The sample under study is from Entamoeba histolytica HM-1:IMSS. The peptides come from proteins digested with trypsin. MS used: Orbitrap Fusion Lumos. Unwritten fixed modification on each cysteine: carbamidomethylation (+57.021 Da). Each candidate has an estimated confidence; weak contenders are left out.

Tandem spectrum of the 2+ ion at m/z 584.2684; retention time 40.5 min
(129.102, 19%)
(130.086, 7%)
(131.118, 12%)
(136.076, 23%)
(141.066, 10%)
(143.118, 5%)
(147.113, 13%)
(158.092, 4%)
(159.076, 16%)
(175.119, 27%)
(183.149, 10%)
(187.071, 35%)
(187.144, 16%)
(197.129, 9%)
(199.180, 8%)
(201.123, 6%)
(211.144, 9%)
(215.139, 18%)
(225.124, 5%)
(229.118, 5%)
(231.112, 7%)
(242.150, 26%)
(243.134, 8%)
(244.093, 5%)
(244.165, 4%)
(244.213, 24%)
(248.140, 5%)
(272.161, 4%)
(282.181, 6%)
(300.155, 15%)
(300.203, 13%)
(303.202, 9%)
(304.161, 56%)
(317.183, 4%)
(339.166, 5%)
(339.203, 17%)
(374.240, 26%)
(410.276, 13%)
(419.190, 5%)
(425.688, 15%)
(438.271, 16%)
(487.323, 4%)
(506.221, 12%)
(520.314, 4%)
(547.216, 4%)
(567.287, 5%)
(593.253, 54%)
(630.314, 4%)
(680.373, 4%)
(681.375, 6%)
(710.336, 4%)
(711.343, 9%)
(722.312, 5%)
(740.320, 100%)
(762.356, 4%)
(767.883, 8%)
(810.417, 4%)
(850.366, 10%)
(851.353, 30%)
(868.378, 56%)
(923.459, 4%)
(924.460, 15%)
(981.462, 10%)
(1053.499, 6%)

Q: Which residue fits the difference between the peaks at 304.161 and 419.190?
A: They sit 115.029 apart, and that matches aspartate (D) (residue mass 115.027).

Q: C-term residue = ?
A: That is arginine (R).

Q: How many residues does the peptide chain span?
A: Number of residues: 10.

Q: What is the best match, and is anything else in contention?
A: {"GEIQFSSDER": "very strong, 99%"}

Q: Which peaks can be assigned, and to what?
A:
  158.092 y1-NH3
  159.076 a2
  175.119 y1
  187.071 b2
  215.139 internal EI-CO
  225.124 internal EI-H2O
  242.150 internal IQ
  243.134 internal EI
  272.161 a3
  300.155 b3
  304.161 y2
  419.190 y3
  425.688 y7-H2O++
  506.221 y4
  593.253 y5
  722.312 y6-H2O
  740.320 y6
  850.366 y7-H2O
  851.353 y7-NH3
  868.378 y7
  981.462 y8

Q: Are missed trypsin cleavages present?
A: Missed sites: 0.